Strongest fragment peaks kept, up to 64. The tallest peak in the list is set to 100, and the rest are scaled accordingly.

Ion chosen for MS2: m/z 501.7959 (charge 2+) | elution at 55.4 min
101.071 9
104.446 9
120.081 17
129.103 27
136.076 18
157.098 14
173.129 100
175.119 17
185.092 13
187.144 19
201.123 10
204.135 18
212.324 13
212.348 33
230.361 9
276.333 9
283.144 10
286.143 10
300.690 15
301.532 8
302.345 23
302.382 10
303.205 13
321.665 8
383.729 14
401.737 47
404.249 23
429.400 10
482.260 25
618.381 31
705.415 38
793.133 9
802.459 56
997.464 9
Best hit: SIPSTITVGK (prob. 99%)
Matched intensity: 58%
Observed mass: 1001.577 Da
Interpreted peaks:
mz,ion
129.103,y1-H2O
157.098,VG internal
173.129,a2
185.092,PS internal
201.123,b2
204.135,y2
300.690,y6-H2O 2+
303.205,y3
401.737,y8 2+
404.249,y4
618.381,y6
705.415,y7
802.459,y8

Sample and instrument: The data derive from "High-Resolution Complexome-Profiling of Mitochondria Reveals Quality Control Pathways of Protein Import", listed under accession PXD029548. Sample organism: Saccharomyces cerevisiae. The sample: material: isolated mitochondria; extract: digitonin-solubilised protein complexes, blue native gel slice; fraction: gel slice 113. Proteolysis was carried out with trypsin. Note that the instrument was Orbitrap Exploris 480.